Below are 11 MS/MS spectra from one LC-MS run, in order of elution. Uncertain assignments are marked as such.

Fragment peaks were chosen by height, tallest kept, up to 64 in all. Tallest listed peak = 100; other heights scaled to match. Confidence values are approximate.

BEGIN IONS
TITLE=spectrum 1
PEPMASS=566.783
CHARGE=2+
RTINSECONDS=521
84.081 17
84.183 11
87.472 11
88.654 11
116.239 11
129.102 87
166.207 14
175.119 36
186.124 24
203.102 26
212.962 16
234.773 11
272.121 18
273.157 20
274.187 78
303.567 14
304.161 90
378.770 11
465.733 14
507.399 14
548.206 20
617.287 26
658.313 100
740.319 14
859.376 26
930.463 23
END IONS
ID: TTSGKPGDN[+0.9840]VR
ID confidence: 0.80
Other candidates: none close
Measured neutral mass: 1131.551 Da
Fragment assignments:
  84.081 imm. K-NH3
  175.119 y1
  186.124 internal GK
  203.102 b2
  272.121 b3-H2O
  273.157 internal SGK
  274.187 y2
  465.733 y9²⁺
  658.313 y6
  859.376 b9
  930.463 y9

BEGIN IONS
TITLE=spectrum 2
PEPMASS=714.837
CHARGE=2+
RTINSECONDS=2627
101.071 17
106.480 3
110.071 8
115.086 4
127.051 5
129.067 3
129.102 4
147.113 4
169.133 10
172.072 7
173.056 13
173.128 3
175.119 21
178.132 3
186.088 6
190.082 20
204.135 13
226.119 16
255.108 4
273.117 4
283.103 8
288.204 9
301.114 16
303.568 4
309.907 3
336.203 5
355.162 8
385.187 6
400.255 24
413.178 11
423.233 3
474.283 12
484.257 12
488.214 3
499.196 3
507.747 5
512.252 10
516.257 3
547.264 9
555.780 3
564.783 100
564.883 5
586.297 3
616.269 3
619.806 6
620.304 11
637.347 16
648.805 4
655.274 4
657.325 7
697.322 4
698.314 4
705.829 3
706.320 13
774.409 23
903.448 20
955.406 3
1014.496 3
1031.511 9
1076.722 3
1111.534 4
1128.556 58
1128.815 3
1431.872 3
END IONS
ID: N[+0.9840]GQPQEHYWLR
ID confidence: 0.99
Other candidates: none close
Protein's organism: Bos taurus; Measured neutral mass: 1427.659 Da; Stretches of unproven order: none
Fragment assignments:
  101.071 imm. Q
  110.071 imm. H
  173.056 b2
  175.119 y1
  186.088 internal GQ
  226.119 internal QP
  273.117 a3
  283.103 b3-H2O
  288.204 y2
  301.114 b3
  355.162 internal PQE
  474.283 y3
  507.747 y7-NH3²⁺
  516.257 y7²⁺
  555.780 y8-H2O²⁺
  564.783 y8²⁺
  619.806 y9-H2O²⁺
  620.304 y9-NH3²⁺
  637.347 y4
  648.805 y10-NH3²⁺
  655.274 b6
  657.325 y10²⁺
  705.829 p-H2O²⁺
  706.320 p-NH3²⁺
  774.409 y5
  903.448 y6
  1031.511 y7
  1111.534 y8-NH3
  1128.556 y8

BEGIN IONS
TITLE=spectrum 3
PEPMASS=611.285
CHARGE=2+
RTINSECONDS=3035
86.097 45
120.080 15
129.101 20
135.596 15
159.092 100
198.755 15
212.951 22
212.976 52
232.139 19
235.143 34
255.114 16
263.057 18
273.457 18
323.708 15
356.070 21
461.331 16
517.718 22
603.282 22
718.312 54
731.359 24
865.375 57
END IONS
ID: VAWFDQQN[+0.9840]GR
ID confidence: 0.80
Other candidates: none close
Measured neutral mass: 1220.555 Da
Fragment assignments:
  120.080 imm. F
  159.092 imm. W
  232.139 y2
  517.718 y8-NH3²⁺
  603.282 y5
  718.312 y6
  865.375 y7

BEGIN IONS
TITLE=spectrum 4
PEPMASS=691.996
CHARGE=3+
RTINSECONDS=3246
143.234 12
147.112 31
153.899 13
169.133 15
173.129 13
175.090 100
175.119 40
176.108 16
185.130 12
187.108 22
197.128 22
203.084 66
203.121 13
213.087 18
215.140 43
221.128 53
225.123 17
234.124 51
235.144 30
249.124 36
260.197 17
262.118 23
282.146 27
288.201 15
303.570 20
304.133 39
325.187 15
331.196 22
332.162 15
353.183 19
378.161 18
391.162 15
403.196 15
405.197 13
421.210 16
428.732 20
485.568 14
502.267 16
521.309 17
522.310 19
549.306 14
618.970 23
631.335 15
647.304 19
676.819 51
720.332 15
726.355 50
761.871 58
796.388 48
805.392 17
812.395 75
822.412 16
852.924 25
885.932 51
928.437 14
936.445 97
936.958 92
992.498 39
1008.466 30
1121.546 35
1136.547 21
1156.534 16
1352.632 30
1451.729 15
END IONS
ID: AMTFTAVSEKDDQEGGFIK
ID confidence: 0.99
Other candidates: none close
Protein's organism: Bos taurus; Measured neutral mass: 2072.966 Da; Stretches of unproven order: A1-M2, S8-E9, D11-E14, G15-F17
Fragment assignments:
  147.112 y1
  175.090 a2
  187.108 internal VS
  203.084 b2
  221.128 internal TF-CO
  249.124 internal TF
  260.197 y2
  262.118 internal GGF
  304.133 b3
  391.162 internal EGGF
  421.210 internal TFTA
  521.309 y5
  676.819 y12²⁺
  726.355 y13²⁺
  761.871 y14²⁺
  812.395 y15²⁺
  885.932 y16²⁺
  936.445 y17²⁺
  1008.466 y9
  1136.547 y10
  1352.632 y12

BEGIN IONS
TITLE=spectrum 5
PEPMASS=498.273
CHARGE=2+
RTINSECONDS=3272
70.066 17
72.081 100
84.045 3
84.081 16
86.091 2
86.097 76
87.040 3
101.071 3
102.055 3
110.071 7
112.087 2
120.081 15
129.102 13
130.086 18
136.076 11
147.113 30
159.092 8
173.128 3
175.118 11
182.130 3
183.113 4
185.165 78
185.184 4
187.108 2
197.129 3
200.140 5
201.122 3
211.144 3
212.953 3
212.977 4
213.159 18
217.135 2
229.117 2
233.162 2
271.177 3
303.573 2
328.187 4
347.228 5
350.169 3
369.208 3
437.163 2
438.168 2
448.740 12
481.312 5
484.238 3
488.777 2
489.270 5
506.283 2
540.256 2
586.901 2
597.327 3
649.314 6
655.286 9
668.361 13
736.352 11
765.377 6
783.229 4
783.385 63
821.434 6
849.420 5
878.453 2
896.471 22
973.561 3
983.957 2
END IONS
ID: VLDALDSIK plus a sodium ion in place of a proton (+21.982 Da), site not determined
ID confidence: 0.90
Other candidates: none close
Protein's organism: Bos taurus; Measured neutral mass: 994.531 Da
Fragment assignments:
  72.081 imm. V
  84.081 imm. K-NH3
  86.097 imm. L/I
  129.102 y1-H2O
  130.086 y1-NH3
  147.113 y1
  173.128 internal SI-CO
  183.113 internal SI-H2O
  185.165 a2
  201.122 internal SI
  213.159 b2
  229.117 internal LD
  328.187 b3
  347.228 y3
  437.163 internal DALD[+21.9819]
  448.740 y8²⁺
  484.238 y4
  489.270 p-H2O²⁺
  597.327 y5
  649.314 b6
  668.361 y6
  736.352 b7
  765.377 y7-H2O
  783.385 y7
  821.434 a8
  849.420 b8
  878.453 y8-H2O
  896.471 y8

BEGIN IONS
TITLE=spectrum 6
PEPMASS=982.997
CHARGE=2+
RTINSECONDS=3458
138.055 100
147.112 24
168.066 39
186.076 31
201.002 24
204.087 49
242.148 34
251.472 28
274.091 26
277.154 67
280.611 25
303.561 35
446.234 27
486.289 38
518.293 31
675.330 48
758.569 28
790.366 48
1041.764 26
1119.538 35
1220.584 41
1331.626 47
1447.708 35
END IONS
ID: IYLQVQTSELN[+0.9840]TQAAER
ID confidence: 0.85
Other candidates: none close
Protein's organism: Bos taurus; Measured neutral mass: 1963.979 Da; Stretches of unproven order: I1-Y2, L3-Q4, V5-Q6, S8-L10, T12-Q13, A14-R17
Fragment assignments:
  242.148 internal LQ
  277.154 b2
  446.234 y4
  518.293 b4
  675.330 y6
  790.366 y7
  1119.538 y10
  1220.584 y11
  1331.626 y12-NH3
  1447.708 y13

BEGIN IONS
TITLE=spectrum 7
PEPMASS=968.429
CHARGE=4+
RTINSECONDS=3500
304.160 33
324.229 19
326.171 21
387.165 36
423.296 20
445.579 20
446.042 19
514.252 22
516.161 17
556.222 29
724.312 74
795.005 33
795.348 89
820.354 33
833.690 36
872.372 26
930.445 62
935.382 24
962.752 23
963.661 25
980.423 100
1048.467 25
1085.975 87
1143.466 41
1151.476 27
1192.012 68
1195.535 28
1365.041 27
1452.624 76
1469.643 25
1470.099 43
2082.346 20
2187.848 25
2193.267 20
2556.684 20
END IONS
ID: IPIVSSM[+15.9949]ADPLDDDPDPDEGRLEGSEQNSHMAEER selected as M+3
ID confidence: 0.50
Other candidates: IPIVSSM[+15.9949]ADPLDDDPDPDEGRLEGSEQN[+0.9840]SHMAEER selected as M+2, 0.05
The 1 Da shift has two readings: isotope or deamidation.
Measured neutral mass: 3869.687 Da (M+3 peak)
Fragment assignments (best match):
  304.160 y2
  324.229 b3
  326.171 internal DPL
  423.296 b4
  556.222 internal PLDDD
  724.312 y19³⁺
  795.005 y21³⁺
  930.445 b9
  1085.975 y19²⁺
  1143.466 y20²⁺
  1192.012 y21²⁺
  1469.643 y26²⁺

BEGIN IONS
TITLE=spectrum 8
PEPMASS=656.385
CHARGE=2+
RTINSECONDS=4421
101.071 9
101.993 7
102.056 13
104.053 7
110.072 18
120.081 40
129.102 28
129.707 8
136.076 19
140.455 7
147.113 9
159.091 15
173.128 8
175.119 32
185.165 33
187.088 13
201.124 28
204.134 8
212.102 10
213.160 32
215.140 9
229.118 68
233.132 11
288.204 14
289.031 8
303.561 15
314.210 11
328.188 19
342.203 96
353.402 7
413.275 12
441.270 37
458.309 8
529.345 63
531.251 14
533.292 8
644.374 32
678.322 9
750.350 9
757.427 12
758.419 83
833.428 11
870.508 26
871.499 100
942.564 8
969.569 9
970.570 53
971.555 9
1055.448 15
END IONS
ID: IDIVINN[+0.9840]AGILR
ID confidence: 0.99
Other candidates: none close
Measured neutral mass: 1310.755 Da; Stretches of unproven order: I1-D2, G9-I10
Fragment assignments:
  175.119 y1
  185.165 internal IV-CO
  201.124 a2
  213.160 internal IV
  229.118 b2
  288.204 y2
  314.210 a3
  328.188 internal DIV
  342.203 b3
  413.275 a4
  441.270 b4
  458.309 y4
  529.345 y5
  644.374 y6
  758.419 y7
  871.499 y8
  970.570 y9

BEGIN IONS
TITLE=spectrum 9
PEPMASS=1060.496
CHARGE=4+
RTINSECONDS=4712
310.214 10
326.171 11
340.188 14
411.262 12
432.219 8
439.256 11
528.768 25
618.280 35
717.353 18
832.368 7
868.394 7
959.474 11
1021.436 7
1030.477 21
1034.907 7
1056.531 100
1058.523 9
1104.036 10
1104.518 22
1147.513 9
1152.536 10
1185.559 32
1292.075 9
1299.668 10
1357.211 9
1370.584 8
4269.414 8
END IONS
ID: EPAPPSLESQPPRDQDSEVFC[+71.0371]DSVEQLEPELVGEEQR selected as M+2
ID confidence: 0.90
Other candidates: none close
Protein's organism: Bos taurus; Measured neutral mass: 4237.955 Da (M+2 peak); Stretches of unproven order: E1-V19, F20-S23, V24-L27, E30-L31, G33-E34, E35-R37
Fragment assignments:
  340.188 internal LEP
  432.219 y3
  439.256 internal PELV
  528.768 y9²⁺
  618.280 y5
  717.353 y6
  959.474 y8
  1030.477 b19²⁺
  1056.531 y9
  1185.559 y10
  1292.075 b23²⁺

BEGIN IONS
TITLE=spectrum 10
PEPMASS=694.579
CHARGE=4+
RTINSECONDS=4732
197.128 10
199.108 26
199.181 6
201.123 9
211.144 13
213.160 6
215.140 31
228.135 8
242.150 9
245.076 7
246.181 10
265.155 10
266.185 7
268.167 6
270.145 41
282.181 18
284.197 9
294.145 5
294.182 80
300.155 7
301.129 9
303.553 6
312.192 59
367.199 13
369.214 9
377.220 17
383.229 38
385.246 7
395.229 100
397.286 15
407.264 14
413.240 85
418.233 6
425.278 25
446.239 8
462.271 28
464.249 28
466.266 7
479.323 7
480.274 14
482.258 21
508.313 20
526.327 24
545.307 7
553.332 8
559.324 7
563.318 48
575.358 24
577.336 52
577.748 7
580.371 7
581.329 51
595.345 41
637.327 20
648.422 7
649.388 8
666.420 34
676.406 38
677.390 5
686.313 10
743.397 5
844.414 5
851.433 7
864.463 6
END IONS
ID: no reliable match
Measured neutral mass: 2774.287 Da

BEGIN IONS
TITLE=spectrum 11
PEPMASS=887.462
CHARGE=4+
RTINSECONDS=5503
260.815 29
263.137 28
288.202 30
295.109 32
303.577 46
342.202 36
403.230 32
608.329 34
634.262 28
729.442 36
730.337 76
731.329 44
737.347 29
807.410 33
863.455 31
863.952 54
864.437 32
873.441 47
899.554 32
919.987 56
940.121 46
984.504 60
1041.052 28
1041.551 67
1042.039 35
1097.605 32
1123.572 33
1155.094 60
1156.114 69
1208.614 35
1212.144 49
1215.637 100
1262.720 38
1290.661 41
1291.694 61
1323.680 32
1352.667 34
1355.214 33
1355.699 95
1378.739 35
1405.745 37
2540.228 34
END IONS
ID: TLIDMYVEGTLDLLELLIM[+15.9949]HPFLKPDDQQK selected as M+2
ID confidence: 0.85
Other candidates: none close
Protein's organism: Bos taurus; Measured neutral mass: 3545.819 Da (M+2 peak); Stretches of unproven order: T1-Y6, E8-L11, L17-H20, P21-K24, P25-D27, Q28-K30
Fragment assignments:
  342.202 internal LID
  403.230 y3
  608.329 y10²⁺
  730.337 y6
  737.347 b6
  863.455 y14²⁺
  863.952 y14²⁺+i
  919.987 y15²⁺
  984.504 y16²⁺
  1041.052 y17²⁺
  1041.551 y17²⁺+i
  1097.605 y18²⁺
  1155.094 y19²⁺
  1215.637 y10
  1355.214 y23²⁺

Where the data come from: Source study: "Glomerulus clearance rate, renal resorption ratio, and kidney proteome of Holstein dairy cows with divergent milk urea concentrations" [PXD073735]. The sample was prepared from Bos taurus. Kidney cortex and medulla powder was lysed, separated by SDS-PAGE, and each lane cut into 10 slices for in-gel trypsin digestion. Peptides were run on EASY-nLC 1200 C18 nanoLC with a Q Exactive HF Orbitrap; slice data merged per animal. Sample details: strain: German Holstein; material: kidney cortex and medulla; medium: total mixed ration, 15% crude protein. Proteins were digested with trypsin. The instrument was Q Exactive HF.